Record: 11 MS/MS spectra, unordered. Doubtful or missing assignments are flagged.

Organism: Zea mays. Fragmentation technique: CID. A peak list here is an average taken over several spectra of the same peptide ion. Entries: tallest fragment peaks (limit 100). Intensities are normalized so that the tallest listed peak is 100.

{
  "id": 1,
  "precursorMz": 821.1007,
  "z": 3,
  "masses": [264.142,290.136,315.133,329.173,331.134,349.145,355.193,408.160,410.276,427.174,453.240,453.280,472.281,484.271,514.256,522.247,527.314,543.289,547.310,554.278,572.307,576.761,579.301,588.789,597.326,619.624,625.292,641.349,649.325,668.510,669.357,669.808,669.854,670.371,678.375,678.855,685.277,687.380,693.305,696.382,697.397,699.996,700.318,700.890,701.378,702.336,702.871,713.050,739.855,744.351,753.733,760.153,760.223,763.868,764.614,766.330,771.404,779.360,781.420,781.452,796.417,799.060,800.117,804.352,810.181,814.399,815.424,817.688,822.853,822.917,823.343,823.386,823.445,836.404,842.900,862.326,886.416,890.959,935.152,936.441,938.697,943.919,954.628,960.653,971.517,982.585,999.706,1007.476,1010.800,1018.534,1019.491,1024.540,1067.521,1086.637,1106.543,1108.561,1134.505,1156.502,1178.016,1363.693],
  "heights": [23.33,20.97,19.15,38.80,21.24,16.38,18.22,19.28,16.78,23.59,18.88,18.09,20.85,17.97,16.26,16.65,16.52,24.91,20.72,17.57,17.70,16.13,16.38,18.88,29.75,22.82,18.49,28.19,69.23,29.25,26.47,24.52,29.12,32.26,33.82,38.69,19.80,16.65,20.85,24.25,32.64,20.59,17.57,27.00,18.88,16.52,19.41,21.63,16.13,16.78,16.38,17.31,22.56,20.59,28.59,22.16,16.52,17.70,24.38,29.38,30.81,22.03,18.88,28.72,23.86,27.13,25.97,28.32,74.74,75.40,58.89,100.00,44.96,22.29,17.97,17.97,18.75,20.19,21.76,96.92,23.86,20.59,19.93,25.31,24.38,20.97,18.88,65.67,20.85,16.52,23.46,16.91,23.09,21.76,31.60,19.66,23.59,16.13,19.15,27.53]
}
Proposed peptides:
#1 GAVTGLAAGTIWGTVVATWYDVPR (confidence 90%)
Calculated monoisotopic mass: 2460.2801 Da
Ions assigned:
329.173 b4
641.349 b8
649.325 y5
822.917 y14-18^2+
936.441 y7
1007.476 y8
1106.543 y9
1108.561 y21-18^2+
1363.693 y12

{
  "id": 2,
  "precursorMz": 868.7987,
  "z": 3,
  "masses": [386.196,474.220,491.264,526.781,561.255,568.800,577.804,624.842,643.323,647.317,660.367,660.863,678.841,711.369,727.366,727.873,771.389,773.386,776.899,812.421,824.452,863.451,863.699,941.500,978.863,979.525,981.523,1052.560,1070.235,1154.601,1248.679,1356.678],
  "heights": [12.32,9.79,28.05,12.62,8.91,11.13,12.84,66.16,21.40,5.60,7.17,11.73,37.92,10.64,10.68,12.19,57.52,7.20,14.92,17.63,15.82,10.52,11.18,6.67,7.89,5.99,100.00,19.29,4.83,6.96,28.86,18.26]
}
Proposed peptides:
#1 GLLGGGGAQITTQMAPVAPLPLSPSDR (confidence 90%)
Calculated monoisotopic mass: 2603.3741 Da
Ions assigned:
386.196 y7^2+
474.220 y4
491.264 y9^2+
526.781 y10^2+
561.255 y5
624.842 y12^2+
660.367 y13^2+
711.369 b9
771.389 y7
824.452 b10
981.523 y9
1052.560 y10
1154.601 b13
1248.679 y12
1356.678 b15

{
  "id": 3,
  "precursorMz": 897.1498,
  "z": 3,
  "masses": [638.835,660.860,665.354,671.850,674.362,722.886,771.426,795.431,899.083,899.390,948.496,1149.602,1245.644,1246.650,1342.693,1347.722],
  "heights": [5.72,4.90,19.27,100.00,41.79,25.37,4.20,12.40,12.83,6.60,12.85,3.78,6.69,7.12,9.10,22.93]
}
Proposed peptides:
#1 FPEKPPVPPLSSAPPPTTYVQVQGR (confidence 60%)
Ions assigned:
638.835 b12^2+
665.354 b13-18^2+
671.850 y12^2+
674.362 b13^2+
722.886 b14^2+
795.431 b7
1245.644 y11
1246.650 y11 13C
1342.693 y12
1347.722 b13

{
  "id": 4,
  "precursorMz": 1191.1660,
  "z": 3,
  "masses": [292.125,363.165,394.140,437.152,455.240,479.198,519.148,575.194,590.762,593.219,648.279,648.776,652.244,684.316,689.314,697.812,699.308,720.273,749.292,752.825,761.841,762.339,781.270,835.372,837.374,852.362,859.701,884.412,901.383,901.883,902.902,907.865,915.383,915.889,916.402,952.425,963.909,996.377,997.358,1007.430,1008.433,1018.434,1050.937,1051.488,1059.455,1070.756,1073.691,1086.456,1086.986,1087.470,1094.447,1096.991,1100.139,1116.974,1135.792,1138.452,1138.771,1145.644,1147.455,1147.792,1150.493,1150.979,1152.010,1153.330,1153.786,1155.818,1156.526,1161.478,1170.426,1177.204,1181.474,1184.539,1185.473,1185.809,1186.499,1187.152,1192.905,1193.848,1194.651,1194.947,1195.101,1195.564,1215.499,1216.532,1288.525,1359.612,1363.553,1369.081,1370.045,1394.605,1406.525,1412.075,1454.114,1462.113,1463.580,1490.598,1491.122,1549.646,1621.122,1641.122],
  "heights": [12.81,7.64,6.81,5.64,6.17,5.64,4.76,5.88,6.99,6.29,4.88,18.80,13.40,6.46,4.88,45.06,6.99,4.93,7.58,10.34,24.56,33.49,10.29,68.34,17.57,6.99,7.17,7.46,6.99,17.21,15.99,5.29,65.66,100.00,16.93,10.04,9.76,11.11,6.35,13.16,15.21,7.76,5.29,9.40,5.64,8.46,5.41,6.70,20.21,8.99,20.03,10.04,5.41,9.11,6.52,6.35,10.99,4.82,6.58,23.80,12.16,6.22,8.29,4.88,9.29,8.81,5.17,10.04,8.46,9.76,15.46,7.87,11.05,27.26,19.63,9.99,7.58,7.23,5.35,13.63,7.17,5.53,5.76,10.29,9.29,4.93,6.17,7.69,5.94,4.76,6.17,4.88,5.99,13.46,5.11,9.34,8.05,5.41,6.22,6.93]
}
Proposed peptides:
#1 GIFHGHDSTVEDVQFC[+57.0215]PSSAQEFC[+57.0215]SVGDDAC[+57.0215]L (confidence 99%)
Calculated monoisotopic mass: 3570.4762 Da
Ions assigned:
292.125 y2
363.165 y3
455.240 b4
575.194 y5-18
590.762 b11^2+
593.219 y5
648.279 b12^2+
697.812 b13^2+
749.292 y7
752.825 b14-18^2+
761.841 b14^2+
762.339 b14^2+ 13C
835.372 b15^2+
915.383 b16^2+
915.889 b16^2+ 13C
916.402 b16^2+ 13C2
952.425 b9
963.909 b17^2+
996.377 y9
1007.430 b18^2+
1050.937 b19^2+
1051.488 b10
1086.456 b20^2+
1150.493 b21^2+
1150.979 b21^2+ 13C
1185.473 precursor-17^3+
1185.809 precursor-17^3+ 13C
1288.525 b23^2+
1394.605 b13
1412.075 b25^2+

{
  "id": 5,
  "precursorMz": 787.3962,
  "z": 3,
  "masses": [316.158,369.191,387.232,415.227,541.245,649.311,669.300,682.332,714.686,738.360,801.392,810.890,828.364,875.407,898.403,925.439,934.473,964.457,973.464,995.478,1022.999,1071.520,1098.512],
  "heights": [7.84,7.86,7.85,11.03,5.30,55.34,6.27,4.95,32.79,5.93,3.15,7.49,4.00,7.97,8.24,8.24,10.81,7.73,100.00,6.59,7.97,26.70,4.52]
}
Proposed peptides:
#1 FAPVPVESQLGHSLASAQGDHGR (confidence 90%)
Calculated monoisotopic mass: 2359.1669 Da
Ions assigned:
316.158 b3
369.191 y3
387.232 a4
415.227 b4
541.245 y5
669.300 y6
682.332 y20^3+
714.686 y21^3+
738.360 y22^3+
810.890 y16^2+
875.407 y17^2+
898.403 y9
964.457 y19-18^2+
973.464 y19^2+
1022.999 y20^2+
1071.520 y21^2+
1098.512 y11

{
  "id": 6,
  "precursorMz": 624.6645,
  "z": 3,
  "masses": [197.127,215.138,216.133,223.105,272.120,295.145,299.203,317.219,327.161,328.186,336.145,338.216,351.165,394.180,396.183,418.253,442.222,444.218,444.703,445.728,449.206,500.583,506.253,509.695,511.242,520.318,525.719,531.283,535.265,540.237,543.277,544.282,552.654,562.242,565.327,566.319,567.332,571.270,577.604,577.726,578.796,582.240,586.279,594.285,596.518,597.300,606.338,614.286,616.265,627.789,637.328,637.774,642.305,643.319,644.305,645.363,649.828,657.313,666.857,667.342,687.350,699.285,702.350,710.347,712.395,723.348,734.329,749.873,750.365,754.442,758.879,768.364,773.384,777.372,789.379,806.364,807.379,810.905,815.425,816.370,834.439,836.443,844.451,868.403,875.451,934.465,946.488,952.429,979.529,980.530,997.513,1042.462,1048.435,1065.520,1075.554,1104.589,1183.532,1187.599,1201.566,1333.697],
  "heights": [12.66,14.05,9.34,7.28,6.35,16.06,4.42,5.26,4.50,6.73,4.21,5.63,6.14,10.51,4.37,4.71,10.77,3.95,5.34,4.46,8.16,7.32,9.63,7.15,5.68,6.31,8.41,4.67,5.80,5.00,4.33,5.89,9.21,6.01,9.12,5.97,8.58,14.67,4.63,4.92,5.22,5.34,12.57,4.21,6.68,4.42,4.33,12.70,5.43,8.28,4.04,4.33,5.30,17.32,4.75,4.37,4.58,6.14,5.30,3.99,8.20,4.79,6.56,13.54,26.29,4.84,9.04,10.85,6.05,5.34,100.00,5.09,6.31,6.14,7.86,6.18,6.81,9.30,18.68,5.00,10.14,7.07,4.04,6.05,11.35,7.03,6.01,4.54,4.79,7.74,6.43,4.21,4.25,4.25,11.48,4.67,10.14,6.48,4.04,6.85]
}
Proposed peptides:
#1 EIIPSKEEAYFFTIGK (confidence 99%)
Calculated monoisotopic mass: 1870.9717 Da
Ions assigned:
215.138 a2
299.203 y3-18
317.219 y3
338.216 b3-18
396.183 int. FFT
418.253 y4
442.222 int. PSKE
506.253 y13^3+
565.327 y5
571.270 int. PSKEE
594.285 y10-17^2+
642.305 int. PSKEEA
666.857 y11^2+
710.347 y12^2+
712.395 y6
749.873 y13-18^2+
750.365 y13-17^2+
758.879 y13^2+
815.425 y14^2+
875.451 y7
946.488 y8
979.529 b9-18
997.513 b9
1075.554 y9

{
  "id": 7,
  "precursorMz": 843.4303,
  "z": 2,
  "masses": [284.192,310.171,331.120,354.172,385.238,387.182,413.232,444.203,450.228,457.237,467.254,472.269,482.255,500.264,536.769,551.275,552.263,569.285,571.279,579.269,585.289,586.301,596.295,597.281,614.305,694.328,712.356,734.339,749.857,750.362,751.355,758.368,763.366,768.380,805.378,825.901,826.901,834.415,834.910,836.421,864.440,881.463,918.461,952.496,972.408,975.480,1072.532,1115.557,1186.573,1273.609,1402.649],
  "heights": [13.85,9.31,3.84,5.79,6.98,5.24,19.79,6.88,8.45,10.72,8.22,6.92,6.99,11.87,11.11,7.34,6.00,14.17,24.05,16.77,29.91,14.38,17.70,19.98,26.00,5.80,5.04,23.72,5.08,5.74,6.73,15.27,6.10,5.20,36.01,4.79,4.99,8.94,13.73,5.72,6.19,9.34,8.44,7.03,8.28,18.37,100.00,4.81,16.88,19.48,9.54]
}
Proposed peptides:
#1 GLLESNPGLAYNFYK (confidence 99%)
Calculated monoisotopic mass: 1684.8461 Da
Ions assigned:
284.192 b3
310.171 y2
331.120 int. ESN
385.238 a4
413.232 b4
444.203 int. LESN
457.237 y3
472.269 a5
482.255 b5-18
500.264 b5
536.769 y9^2+
571.279 y4
596.295 b6-18
597.281 b6-17
614.305 b6
694.328 b7-17
734.339 y5
749.857 y13-17^2+
750.362 b8-18
751.355 b8-17
758.368 y13^2+
768.380 b8
805.378 y6
834.415 precursor-18^2+
834.910 precursor-17^2+
864.440 b9-17
881.463 b9
918.461 y7
952.496 b10
975.480 y8
1072.532 y9
1115.557 b11
1186.573 y10
1273.609 y11
1402.649 y12

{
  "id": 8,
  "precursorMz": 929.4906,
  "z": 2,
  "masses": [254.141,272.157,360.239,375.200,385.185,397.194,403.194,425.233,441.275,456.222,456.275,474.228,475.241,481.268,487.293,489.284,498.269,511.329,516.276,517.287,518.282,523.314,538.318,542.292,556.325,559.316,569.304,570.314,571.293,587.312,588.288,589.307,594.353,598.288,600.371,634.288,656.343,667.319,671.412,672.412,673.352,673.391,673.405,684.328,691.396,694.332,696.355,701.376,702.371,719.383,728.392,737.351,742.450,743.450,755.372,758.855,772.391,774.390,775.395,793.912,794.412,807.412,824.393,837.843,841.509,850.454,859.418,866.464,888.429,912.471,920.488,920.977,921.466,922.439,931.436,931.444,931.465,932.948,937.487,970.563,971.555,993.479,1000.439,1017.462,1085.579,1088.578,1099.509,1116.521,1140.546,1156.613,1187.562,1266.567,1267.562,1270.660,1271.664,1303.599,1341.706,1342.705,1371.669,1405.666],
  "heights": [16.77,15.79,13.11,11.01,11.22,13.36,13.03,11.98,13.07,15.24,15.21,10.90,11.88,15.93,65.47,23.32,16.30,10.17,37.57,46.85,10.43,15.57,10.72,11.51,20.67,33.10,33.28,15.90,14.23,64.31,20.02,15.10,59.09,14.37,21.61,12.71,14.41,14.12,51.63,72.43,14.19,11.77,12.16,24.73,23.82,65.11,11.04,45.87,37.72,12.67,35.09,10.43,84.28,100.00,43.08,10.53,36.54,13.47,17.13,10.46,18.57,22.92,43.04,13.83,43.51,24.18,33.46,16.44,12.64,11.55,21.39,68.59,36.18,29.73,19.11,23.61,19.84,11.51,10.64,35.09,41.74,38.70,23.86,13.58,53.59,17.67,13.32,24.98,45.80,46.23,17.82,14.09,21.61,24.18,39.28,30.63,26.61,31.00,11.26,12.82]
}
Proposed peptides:
#1 GTLMLAN[+0.9840]ADEVAAIQALR (confidence 99%)
Calculated monoisotopic mass: 1856.9666 Da
Ions assigned:
254.141 b3-18
272.157 b3
375.200 a4
385.185 b4-18
403.194 b4
487.293 y4
498.269 b5-18
516.276 b5
559.316 a6
569.304 b6-18
570.314 y11-17^2+
587.312 b6
600.371 y5
671.412 y6
684.328 b7-18
702.371 b7
719.383 y14-18^2+
728.392 y14^2+
742.450 y7
755.372 b8-18
793.912 y15^2+
794.412 y15^2+ 13C
841.509 y8
850.454 y16^2+
888.429 b9
920.488 precursor-18^2+
920.977 precursor-17^2+
921.466 precursor-17^2+ 13C
970.563 y9
971.555 y9 13C
1000.439 b10-17
1017.462 b10
1085.579 y10
1099.509 b11-17
1116.521 b11
1156.613 y11
1187.562 b12
1271.664 y12
1342.705 y13
1371.669 b14

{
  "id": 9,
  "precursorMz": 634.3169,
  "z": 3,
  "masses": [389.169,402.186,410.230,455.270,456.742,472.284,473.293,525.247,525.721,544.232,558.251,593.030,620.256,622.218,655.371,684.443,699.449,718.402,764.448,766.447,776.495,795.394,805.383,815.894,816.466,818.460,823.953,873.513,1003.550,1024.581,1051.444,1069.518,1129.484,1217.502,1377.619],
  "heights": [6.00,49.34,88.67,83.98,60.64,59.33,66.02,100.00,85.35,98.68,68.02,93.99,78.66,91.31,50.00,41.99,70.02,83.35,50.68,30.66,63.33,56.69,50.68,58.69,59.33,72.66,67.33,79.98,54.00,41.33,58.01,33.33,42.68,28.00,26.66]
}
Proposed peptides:
#1 ESFEEYITSMVLPSLR (confidence 90%)
Calculated monoisotopic mass: 1899.9288 Da
Ions assigned:
455.270 y4-17
472.284 y4
622.218 b5
684.443 y6
1003.550 y9
1217.502 b10

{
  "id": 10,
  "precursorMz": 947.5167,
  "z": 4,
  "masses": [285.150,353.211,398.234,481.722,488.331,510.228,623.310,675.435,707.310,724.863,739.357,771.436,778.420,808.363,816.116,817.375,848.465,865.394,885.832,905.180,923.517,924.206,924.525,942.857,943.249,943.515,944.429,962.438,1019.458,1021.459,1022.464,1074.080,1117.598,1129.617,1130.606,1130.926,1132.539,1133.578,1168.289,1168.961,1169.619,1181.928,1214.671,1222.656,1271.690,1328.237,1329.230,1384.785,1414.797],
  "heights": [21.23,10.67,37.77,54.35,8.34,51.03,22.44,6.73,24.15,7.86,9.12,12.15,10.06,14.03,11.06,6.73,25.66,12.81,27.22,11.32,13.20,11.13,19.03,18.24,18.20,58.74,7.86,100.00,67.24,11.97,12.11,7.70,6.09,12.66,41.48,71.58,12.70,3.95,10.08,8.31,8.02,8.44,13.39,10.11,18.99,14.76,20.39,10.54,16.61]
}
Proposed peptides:
#1 GNLIPC[+57.0215]WIHQGSLPPPRPLVPLVLIGPGTGC[+57.0215]APFR (confidence 90%)
Calculated monoisotopic mass: 3786.0378 Da
Ions assigned:
285.150 b3
398.234 b4
481.722 y9^2+
510.228 y10^2+
623.310 y12^2+
707.310 y6
808.363 y7
865.394 y8
885.832 b24^3+
923.517 b25^3+
943.249 precursor-17^4+
943.515 precursor-17^4+ 13C
944.429 y9-18
962.438 y9
1019.458 y10
1130.606 y31^3+
1130.926 y31^3+ 13C
1132.539 y11
1168.289 y32^3+
1271.690 b23^2+
1328.237 b24^2+
1384.785 b25^2+

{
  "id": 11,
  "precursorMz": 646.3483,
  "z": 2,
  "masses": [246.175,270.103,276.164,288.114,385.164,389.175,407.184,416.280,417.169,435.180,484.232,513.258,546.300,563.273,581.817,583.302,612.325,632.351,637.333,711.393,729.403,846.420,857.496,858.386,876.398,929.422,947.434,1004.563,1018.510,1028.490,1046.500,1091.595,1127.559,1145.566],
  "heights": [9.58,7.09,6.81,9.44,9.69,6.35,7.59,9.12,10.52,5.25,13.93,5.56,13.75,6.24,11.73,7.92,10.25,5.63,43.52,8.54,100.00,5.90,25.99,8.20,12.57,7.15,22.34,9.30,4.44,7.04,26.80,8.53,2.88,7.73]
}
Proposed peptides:
#1 EASFKPTDAVVK (confidence 99%)
Calculated monoisotopic mass: 1290.6820 Da; From protein: Sucrose-phosphatase 1 (SPP1, Q9FQ11)
Ions assigned:
246.175 y2
270.103 b3-18
276.164 int. FK
288.114 b3
385.164 int. PTDA
407.184 a4
416.280 y4
417.169 b4-18
435.180 b4
484.232 int. PTDAV
546.300 y10^2+
563.273 b5
581.817 y11^2+
583.302 int. PTDAVV
632.351 y6
637.333 precursor-18^2+
711.393 y7-18
729.403 y7
857.496 y8
858.386 b8-18
876.398 b8
929.422 b9-18
947.434 b9
1004.563 y9
1018.510 a10
1028.490 b10-18
1046.500 b10
1091.595 y10
1127.559 b11-18
1145.566 b11